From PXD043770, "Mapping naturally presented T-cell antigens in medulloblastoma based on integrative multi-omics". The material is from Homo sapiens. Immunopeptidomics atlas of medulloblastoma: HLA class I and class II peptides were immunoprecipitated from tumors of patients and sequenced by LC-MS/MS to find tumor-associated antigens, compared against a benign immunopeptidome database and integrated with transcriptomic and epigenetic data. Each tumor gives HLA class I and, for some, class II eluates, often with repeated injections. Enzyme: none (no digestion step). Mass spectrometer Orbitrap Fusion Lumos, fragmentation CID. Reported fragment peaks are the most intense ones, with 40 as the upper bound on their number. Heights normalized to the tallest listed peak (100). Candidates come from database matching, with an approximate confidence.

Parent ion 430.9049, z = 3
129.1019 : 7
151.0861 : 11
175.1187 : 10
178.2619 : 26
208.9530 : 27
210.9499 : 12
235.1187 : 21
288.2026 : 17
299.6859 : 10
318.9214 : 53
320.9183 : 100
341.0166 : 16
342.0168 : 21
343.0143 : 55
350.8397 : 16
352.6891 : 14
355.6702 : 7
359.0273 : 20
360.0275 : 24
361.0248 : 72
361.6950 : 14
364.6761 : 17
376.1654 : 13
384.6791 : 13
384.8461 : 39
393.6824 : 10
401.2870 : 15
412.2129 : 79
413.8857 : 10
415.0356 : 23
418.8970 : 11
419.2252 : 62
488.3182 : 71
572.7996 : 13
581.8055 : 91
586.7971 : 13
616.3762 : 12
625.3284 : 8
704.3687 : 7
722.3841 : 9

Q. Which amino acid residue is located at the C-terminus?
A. R, arginine.

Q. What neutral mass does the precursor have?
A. 1289.693 Da, which is the difference m/z − 1.00728 multiplied by 3.

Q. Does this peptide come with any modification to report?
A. None to report.

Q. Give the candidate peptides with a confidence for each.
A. KSKDESQSLLR (prob. 99%)

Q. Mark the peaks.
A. 175.12 [y1] | 288.20 [y2] | 299.69 [y5-H2O++] | 393.68 [b7-NH3++] | 401.29 [y3] | 488.32 [y4] | 572.80 [y10-H2O++] | 581.81 [y10++] | 616.38 [y5]

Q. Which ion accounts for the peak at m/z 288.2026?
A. The identity of the m/z 288.2026 peak is y2: the last 2 residues (LR), charge 1+.

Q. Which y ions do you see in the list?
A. y1, y2, y3, y4, y5 and y10.

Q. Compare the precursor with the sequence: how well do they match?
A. Theory gives m/z 430.9053; the error is then -0.8 ppm.

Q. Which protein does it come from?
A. Zinc finger transcription factor Trps1 (TRPS1, Q9UHF7), residues 877 to 887.